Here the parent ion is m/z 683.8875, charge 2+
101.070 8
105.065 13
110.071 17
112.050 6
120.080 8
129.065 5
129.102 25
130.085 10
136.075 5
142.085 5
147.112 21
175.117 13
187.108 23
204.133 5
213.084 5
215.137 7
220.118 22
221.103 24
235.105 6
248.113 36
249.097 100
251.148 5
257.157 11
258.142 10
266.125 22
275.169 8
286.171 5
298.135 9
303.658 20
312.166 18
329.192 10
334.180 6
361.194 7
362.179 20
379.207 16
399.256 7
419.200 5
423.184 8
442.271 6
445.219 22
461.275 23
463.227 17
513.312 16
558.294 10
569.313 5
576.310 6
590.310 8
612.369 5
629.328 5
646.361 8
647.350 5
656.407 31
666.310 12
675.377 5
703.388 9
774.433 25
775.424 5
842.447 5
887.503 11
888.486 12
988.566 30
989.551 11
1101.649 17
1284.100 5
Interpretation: QHITLALEK[+58.0055]QK [75%]
Peak assignments:
- y1 +K, 147.112
- y2 +Q, 275.169
- y3 +K[+58.0055], 461.275
- y4 +E, 590.310
- y5 +L, 703.388
- y6 +A, 774.433
- y7 +L, 887.503
- y8 +T, 988.566
- y9 +I, 1101.649
- b2 +QH, 266.125
- b3 +I, 379.207
- y1-H2O, 129.102
- y1-NH3, 130.085
- y2-NH3, 258.142
- b2-H2O, 248.113
- b2-NH3, 249.097
- b3-H2O, 361.194
- b3-NH3, 362.179
- b4-NH3, 463.227
- b5-NH3, 576.310
- b6-H2O, 646.361
- b6-NH3, 647.350
- b8-H2O, 888.486
- a1, 101.070
- precursor-NH3 2+, 675.377
- internal IT, 215.137
- internal HI, 251.148
- internal ITLA, 399.256
- Imm-H, 110.071

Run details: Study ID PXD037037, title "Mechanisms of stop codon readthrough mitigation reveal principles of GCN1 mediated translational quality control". The study's record names Caenorhabditis elegans and Homo sapiens. Digestion: trypsin. The mass spectrometer used was Q Exactive HF, with HCD as the fragmentation method.